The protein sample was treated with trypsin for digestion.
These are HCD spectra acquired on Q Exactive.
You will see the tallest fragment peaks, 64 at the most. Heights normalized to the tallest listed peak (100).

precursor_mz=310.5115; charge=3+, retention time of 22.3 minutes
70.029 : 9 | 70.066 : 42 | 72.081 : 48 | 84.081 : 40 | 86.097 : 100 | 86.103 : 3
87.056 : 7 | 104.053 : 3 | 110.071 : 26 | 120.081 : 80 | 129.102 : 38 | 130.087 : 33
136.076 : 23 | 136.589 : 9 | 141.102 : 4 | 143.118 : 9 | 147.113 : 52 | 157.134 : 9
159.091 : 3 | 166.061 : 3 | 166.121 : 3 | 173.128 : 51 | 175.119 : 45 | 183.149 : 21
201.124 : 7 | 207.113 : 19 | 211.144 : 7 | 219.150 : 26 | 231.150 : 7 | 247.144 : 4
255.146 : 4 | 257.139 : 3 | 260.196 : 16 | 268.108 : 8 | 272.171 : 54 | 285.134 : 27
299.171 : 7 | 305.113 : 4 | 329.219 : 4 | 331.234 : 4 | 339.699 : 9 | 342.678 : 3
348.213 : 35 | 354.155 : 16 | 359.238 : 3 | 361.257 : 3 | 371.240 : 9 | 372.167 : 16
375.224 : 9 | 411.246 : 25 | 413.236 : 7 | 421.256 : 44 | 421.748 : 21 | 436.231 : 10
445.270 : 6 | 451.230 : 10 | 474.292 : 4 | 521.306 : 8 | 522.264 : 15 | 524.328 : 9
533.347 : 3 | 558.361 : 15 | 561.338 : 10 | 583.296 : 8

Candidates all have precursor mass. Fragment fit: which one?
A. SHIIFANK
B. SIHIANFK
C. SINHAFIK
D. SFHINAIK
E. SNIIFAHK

D

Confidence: 0.99
Peak identities: {"86.097": "imm. L/I", "120.081": "imm. F", "147.113": "y1", "84.081": "imm. K-NH3", "129.102": "y1-H2O", "348.213": "y6^2", "130.087": "y1-NH3", "110.071": "imm. H", "421.748": "y7^2", "207.113": "a2", "372.167": "b3", "260.196": "y2", "354.155": "b3-H2O", "558.361": "y5", "436.231": "HINA internal", "339.699": "y6-NH3^2", "299.171": "INA internal", "87.056": "imm. N", "413.236": "y7-NH3^2", "331.234": "y3", "166.121": "y3^2"}